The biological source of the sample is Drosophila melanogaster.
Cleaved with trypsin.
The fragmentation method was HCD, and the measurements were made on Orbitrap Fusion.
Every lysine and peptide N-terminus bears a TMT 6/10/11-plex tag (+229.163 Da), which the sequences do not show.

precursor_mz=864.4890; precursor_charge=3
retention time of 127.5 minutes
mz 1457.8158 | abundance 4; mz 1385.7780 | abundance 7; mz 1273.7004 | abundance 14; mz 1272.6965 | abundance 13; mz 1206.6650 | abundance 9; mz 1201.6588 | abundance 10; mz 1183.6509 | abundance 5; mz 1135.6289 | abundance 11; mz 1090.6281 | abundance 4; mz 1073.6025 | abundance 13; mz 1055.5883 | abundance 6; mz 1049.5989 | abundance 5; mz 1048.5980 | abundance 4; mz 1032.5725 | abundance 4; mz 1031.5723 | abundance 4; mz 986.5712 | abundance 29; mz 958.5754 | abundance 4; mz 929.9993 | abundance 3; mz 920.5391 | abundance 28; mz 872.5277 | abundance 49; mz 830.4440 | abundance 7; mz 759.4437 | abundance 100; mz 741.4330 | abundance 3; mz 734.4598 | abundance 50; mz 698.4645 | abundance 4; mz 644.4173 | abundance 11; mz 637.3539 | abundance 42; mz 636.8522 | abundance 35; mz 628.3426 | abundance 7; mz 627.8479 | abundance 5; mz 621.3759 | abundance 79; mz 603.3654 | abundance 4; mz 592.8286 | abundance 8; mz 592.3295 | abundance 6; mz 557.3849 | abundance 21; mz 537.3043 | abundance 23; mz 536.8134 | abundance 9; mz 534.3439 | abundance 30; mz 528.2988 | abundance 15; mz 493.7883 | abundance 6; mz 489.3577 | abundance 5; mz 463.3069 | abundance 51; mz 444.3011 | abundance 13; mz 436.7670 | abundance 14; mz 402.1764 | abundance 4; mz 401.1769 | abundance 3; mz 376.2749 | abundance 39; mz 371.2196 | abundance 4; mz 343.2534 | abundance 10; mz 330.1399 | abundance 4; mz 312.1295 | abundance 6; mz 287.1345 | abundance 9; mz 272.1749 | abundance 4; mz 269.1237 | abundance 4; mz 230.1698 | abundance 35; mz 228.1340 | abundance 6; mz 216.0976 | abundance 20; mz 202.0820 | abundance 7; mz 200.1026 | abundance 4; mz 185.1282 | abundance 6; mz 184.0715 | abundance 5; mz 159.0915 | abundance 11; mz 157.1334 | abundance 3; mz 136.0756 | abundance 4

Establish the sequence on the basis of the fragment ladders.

Taking the precursor at m/z 864.4890 with its charge of 3+, we get a neutral mass of 2590.445 Da.

Reading from the C-terminal end, the y series starts at water plus a proton (19.018):
y1 376.2749: +357.2571 = K(+229.16)
y2 463.3069: +87.0320 = S
y3 534.3439: +71.0370 = A
y4 621.3759: +87.0320 = S
y5 734.4598: +113.0839 = L/I
y6 920.5391: +186.0793 = W
y7 1048.5980: +128.0589 = Q
y8 1135.6289: +87.0309 = S
y9 1206.6650: +71.0361 = A
Delta mass, final y ion to intact peptide (MH+): 1384.79 = a gap, left open

b series read N-terminus first; origin at a proton (1.007):
b1 343.2534: +342.2461 = L/I with the terminal +229.16
b2 444.3011: +101.0477 = T
b3 557.3849: +113.0838 = L/I
b4 644.4173: +87.0324 = S
b5 759.4437: +115.0264 = D
b6 872.5277: +113.0840 = L/I
b7 986.5712: +114.0435 = N
b8 1073.6025: +87.0313 = S
b9 1201.6588: +128.0563 = Q
b10 1272.6965: +71.0377 = A
b11 1385.7780: +113.0815 = L/I

Matched peptide: LTISDINSQALASQWLSASK. Calculated mass: 2590.437 Da. These steps cannot tell L from I.

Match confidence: 99%
Annotation: [(759.4437, "b5+"), (621.3759, "y4+"), (463.3069, "y2+"), (734.4598, "y5+"), (872.5277, "b6+"), (376.2749, "y1+"), (230.1698, "cleaved tag"), (534.3439, "y3+"), (986.5712, "b7+"), (920.5391, "y6+"), (557.3849, "b3+"), (216.0976, "int SQ"), (1273.7004, "b10+ 13C"), (1073.6025, "b8+"), (444.3011, "b2+"), (1272.6965, "b10+"), (159.0915, "Imm-W"), (644.4173, "b4+"), (1135.6289, "y8+"), (1201.6588, "b9+"), (343.2534, "b1+"), (1206.6650, "y9+"), (287.1345, "int SQA"), (1385.7780, "b11+"), (202.0820, "int NS"), (185.1282, "int AL"), (228.1340, "int IN"), (312.1295, "int NSQ-H2O"), (1055.5883, "b8-H2O+"), (184.0715, "int NS-H2O"), (1049.5989, "y7+ 13C"), (1183.6509, "b9-H2O+"), (330.1399, "int NSQ"), (402.1764, "int SQW"), (1048.5980, "y7+"), (1032.5725, "y7-NH3+ 13C"), (1031.5723, "y7-NH3+"), (269.1237, "int SQA-H2O"), (200.1026, "int QA"), (603.3654, "y4-H2O+"), (958.5754, "a7+"), (401.1769, "int NSQA"), (157.1334, "int AL-CO"), (741.4330, "b5-H2O+")]